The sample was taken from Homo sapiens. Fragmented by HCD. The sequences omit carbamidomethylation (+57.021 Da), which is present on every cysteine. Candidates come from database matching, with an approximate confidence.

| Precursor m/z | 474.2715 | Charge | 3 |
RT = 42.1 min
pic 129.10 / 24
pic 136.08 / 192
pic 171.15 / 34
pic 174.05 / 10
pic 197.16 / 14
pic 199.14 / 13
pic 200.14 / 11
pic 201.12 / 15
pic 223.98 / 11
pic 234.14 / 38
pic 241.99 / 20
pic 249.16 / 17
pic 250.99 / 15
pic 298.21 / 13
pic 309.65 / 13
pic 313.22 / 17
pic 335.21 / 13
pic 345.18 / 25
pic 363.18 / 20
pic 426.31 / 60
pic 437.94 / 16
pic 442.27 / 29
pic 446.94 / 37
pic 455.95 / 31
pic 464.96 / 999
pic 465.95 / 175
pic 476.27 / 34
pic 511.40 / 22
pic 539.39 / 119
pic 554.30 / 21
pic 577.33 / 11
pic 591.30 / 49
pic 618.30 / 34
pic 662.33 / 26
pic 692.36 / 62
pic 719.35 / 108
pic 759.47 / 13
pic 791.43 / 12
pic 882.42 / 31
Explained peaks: 129.10 is y1-H2O; 136.08 is imm Y; 200.14 is b2; 234.14 is y2; 298.21 is internal-ALL; 313.22 is b3; 345.18 is y3-H2O; 363.18 is y3; 426.31 is b4; 476.27 is y4; 511.40 is a5; 539.39 is b5; 591.30 is y5; 662.33 is y6; 719.35 is y7; 759.47 is b7; 882.42 is y8
Proposed peptide: KALLLYGADIESK
Estimated probability: 99%
Chemical formula: C65H109N15O20 | Calculated monoisotopic mass: 1419.7973 Da | Precursor error: -3.3 ppm | Observed mass: 1419.793 Da | Residues the ladder does not order: K1-A2, S12-K13